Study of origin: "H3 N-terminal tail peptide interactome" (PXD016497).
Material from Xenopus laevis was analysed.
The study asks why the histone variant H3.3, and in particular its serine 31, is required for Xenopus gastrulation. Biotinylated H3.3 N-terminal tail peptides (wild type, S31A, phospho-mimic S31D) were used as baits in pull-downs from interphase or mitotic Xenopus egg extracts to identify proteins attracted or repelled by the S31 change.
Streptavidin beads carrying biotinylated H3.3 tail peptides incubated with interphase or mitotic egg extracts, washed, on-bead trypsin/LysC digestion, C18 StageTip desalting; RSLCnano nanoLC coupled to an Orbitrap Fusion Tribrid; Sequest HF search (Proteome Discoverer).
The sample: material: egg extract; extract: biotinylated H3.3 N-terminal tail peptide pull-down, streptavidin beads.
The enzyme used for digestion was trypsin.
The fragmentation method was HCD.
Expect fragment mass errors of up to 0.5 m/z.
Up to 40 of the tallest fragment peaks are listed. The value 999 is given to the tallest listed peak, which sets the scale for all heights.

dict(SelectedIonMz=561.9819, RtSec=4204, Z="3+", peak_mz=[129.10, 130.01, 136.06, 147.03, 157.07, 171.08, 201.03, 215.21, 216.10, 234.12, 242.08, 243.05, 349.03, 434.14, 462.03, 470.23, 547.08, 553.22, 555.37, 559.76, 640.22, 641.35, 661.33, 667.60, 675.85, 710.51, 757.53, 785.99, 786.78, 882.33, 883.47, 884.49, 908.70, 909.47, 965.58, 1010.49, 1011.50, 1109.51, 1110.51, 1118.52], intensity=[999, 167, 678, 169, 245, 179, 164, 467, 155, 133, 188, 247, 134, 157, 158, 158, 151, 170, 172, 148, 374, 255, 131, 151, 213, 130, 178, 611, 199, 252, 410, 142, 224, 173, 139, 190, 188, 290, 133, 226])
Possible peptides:
1. LGYAGIVKEISFGTTK (prob. 0.99)
Modified residues: none; Formula: C78H126N18O23; Cleavages seen: 11 of 15; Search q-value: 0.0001; Precursor neutral mass: 1682.924 Da
Labelled peaks: 129.10 [y1-H2O], 136.06 [imm(Y)], 147.03 [y1], 171.08 [b2], 349.03 [y3], 434.14 [a5], 462.03 [b5], 553.22 [y5], 555.37 [y10++], 640.22 [y6], 675.85 [y13++], 757.53 [y14++], 785.99 [y15++], 882.33 [y8], 1010.49 [y9], 1109.51 [y10], 1110.51 [y10 13C]